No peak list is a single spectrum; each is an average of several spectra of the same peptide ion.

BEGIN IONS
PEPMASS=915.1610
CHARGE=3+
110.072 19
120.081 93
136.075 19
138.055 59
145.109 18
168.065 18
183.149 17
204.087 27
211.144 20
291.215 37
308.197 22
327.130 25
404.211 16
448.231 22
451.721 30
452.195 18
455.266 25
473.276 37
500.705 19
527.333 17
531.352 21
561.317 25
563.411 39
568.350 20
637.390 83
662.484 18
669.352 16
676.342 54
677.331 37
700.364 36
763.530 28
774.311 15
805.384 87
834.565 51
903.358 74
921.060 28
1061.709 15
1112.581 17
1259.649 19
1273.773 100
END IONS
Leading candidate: (+144.10)-SFS(+79.97)LDEPPLFIPDNIATVK(+144.10)K(+144.10)
P(correct): 0.60
Could also be: (+144.10)-S(+79.97)FSLDEPPLFIPDNIATVK(+144.10)K(+144.10) - 0.35
Too few site-determining ions to place the modification firmly.
Assignments under the best match: 291.215 y1 | 563.411 y2 | 662.484 y3 | 763.530 y4 | 834.565 y5 | 531.352 y7²⁺ | 1273.773 y9 | 637.390 y9²⁺ | 921.060 y14²⁺ | 774.311 b5 | 903.358 b6 | 448.231 b3-H3PO4 | 561.317 b4-H3PO4 | 676.342 b5-H3PO4 | 805.384 b6-H3PO4 | 1112.581 b9-H3PO4 | 1259.649 b10-H3PO4 | 183.149 PL-CO internal | 211.144 PL internal | 308.197 PPL internal | 327.130 PDN internal | 455.266 PPLF internal | 568.350 PPLFI internal | 120.081 immonium F | 145.109 cleaved tag

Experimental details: The sample was prepared from Mus musculus. Fragmentation: HCD.